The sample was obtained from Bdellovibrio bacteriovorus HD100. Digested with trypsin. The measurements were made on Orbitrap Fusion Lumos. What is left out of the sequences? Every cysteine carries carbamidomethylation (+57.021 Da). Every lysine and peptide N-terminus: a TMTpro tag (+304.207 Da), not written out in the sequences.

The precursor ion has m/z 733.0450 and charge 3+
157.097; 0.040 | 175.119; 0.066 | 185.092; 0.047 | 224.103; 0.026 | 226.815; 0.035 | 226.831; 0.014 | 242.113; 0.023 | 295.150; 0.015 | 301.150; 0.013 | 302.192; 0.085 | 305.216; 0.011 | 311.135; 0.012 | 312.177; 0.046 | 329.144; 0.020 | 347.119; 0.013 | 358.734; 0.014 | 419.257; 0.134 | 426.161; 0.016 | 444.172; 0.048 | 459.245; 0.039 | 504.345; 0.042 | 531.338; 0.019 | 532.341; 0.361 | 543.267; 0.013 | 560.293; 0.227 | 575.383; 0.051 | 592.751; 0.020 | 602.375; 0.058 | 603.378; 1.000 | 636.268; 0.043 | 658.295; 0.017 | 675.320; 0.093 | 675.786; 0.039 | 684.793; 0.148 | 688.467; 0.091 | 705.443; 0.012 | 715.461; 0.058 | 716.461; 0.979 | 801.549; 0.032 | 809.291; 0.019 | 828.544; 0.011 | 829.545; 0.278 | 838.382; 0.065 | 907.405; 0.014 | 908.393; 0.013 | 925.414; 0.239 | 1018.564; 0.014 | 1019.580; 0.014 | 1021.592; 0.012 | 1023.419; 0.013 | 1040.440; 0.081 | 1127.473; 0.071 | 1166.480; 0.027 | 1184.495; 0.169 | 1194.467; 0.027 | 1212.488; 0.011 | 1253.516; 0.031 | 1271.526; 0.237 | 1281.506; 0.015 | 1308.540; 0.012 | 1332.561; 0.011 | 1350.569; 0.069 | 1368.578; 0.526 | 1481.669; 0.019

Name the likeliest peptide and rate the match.
#1 NLALLPSGSDSYDTFHR - 99%

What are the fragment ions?
175.12: y1
312.18: y2
459.25: y3
560.29: y4
675.32: y5
838.38: y6
925.41: y7
1040.44: y8
1127.47: y9
1184.50: y10
592.75: y10 2+
1271.53: y11
636.27: y11 2+
1368.58: y12
684.79: y12 2+
1481.67: y13
419.26: b1
532.34: b2
603.38: b3
716.46: b4
829.55: b5
295.15: y2-NH3
543.27: y4-NH3
658.30: y5-NH3
907.41: y7-H2O
908.39: y7-NH3
1023.42: y8-NH3
1166.48: y10-H2O
1253.52: y11-H2O
1350.57: y12-H2O
675.79: y12-H2O 2+
504.35: a2
575.38: a3
688.47: a4
801.55: a5
157.10: internal-PS-CO
185.09: internal-PS
224.10: internal-PSG-H2O
242.11: internal-PSG
329.14: internal-PSGS
347.12: internal-SGSD
444.17: internal-PSGSD
305.22: cleaved tag

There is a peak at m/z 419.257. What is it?
m/z 419.257 is due to b1, that is, the first residue (N), charge 1+.

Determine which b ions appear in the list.
b1, b2, b3, b4 and b5.

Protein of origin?
Small ribosomal subunit protein bS18 (rpsR, Q6MPB8), residues 62 to 78.